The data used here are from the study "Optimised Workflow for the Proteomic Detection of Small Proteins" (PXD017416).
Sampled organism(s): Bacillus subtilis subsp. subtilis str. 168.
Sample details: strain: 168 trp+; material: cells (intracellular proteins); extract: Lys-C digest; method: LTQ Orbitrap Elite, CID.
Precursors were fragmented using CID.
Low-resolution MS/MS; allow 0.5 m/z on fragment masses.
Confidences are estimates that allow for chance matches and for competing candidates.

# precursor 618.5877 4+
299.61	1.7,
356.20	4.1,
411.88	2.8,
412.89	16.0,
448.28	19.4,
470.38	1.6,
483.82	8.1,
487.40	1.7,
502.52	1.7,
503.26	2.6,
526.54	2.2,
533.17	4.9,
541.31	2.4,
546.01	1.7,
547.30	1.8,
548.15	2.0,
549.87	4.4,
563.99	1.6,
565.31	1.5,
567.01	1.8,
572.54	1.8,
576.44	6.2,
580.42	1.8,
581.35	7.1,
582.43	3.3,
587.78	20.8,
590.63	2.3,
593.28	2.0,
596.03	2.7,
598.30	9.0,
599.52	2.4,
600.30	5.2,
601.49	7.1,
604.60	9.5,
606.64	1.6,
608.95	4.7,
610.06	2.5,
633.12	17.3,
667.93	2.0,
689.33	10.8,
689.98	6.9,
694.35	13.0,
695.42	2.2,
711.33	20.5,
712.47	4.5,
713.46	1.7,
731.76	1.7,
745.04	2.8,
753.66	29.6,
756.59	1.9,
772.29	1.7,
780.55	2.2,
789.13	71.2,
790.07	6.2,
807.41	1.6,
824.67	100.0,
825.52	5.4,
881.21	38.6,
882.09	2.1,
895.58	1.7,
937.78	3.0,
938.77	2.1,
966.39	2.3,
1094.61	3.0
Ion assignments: b9(2+) at 412.89, b10(2+) at 448.28, b11(2+) at 483.82, b6 at 541.31, y10(2+) at 576.44, b7-NH3 at 581.35, b7-NH3 isotope at 582.43, y16(3+) at 587.78, b7 at 598.30, b13(2+) at 604.60, y11(2+) at 633.12, y12(2+) at 689.33, b8-NH3 at 694.35, b8 at 711.33, b8 isotope at 712.47, y13(2+) at 753.66, y14(2+) at 789.13, y15(2+) at 824.67, y16(2+) at 881.21, y17(2+) at 937.78, b12 at 1094.61
Interpretation: (cam)-AGAVNAGLLAAQILSAFDEDLARK
How sure: likely, 70%
Precursor neutral mass: 2470.322 Da